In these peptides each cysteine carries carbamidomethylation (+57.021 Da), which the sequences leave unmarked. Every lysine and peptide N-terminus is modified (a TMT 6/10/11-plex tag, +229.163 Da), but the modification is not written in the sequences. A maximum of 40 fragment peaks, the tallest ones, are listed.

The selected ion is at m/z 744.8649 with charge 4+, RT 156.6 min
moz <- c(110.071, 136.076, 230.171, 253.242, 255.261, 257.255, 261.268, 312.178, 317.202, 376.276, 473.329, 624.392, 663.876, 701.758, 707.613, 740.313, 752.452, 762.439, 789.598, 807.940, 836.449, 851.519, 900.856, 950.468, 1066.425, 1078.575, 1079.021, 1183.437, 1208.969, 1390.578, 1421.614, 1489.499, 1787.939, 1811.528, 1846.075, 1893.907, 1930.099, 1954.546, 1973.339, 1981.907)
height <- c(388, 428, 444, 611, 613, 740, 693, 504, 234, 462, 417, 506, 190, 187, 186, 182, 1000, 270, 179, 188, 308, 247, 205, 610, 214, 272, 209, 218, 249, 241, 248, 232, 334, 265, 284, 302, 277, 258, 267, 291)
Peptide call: SPPLQVIYSGDVTGCENQLDFDHR
Conf.: fairly confident
Competing matches: none
Modifications: only the fixed ones
Chemical formula: C126[13C]4H199N34[15N]O43S
Error: +0.6 ppm
Backbone bonds with an ion: 6 of 23
From protein: Arsenite methyltransferase (MGAL_10B067024, A0A8B6E8S1)
Residues: 114-137
Organism: Mytilus galloprovincialis
Order taken from the database: P2-L4, I7-T13, G14-D22, H23-R24
What each peak is: 312.178 (y2) | 1390.578 (y11) | 317.202 (b1) | 624.392 (b4) | 752.452 (b5) | 851.519 (b6) | 110.071 (imm H) | 136.076 (imm Y) | 230.171 (cleaved tag)

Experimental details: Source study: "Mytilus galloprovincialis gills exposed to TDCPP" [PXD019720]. Species of origin: Mytilus galloprovincialis. Sample conditions: run type: fraction series; material: gills; mixed conditions: control, solvent control (acetone) and TDCPP 10 µg/L at 7 and 28 days; extract: high pH reversed-phase peptide fraction; fraction: fraction 4. Peptides were generated by digestion with trypsin. The mass spectrometer was LTQ Orbitrap Elite.